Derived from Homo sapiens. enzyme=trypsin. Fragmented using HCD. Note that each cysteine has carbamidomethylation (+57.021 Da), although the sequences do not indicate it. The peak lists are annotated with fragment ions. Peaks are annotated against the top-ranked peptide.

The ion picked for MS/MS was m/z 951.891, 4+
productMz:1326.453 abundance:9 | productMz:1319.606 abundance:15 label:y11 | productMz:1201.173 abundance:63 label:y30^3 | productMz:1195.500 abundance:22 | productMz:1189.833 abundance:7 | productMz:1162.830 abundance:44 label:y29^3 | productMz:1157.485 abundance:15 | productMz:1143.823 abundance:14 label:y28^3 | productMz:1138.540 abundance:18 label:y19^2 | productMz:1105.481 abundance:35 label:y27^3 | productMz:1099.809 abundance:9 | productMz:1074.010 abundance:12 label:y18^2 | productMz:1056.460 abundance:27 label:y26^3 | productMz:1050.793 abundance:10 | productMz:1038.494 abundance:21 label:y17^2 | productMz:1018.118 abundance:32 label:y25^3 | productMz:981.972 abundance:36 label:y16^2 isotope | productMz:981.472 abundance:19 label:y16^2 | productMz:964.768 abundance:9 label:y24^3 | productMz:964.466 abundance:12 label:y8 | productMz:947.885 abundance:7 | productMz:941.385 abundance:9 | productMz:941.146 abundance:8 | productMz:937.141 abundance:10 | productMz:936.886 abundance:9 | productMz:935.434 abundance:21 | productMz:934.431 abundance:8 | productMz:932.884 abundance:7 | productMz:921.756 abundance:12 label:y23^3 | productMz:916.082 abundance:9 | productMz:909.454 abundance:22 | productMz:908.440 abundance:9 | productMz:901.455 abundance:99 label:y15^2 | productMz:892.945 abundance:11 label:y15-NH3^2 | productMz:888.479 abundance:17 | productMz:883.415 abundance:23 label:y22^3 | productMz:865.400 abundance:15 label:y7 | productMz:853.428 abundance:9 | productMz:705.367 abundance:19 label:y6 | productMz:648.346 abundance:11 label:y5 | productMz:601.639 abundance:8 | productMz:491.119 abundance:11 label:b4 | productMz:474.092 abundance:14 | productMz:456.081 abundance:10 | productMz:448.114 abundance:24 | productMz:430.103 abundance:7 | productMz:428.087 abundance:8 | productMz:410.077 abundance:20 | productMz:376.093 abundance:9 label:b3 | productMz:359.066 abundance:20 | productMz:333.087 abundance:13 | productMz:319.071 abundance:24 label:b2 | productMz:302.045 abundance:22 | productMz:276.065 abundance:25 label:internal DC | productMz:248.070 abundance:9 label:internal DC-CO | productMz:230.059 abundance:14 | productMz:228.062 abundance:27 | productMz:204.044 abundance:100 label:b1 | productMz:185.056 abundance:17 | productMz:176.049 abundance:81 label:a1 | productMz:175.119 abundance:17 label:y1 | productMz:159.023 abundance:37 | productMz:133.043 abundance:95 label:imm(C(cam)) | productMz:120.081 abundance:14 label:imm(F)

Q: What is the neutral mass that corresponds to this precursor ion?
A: With 1.00728 as the proton mass, (m/z − 1.00728) × 4 = 3803.535 Da.

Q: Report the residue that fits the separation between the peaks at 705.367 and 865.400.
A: Gap: 160.033 | Match: cysteine (C) with carbamidomethylation | Residue mass: 160.031

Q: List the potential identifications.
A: {"[Carbamyl]-CDGDFDCEDRTDEANCPTKRPEEVCGPTQFR": 0.99}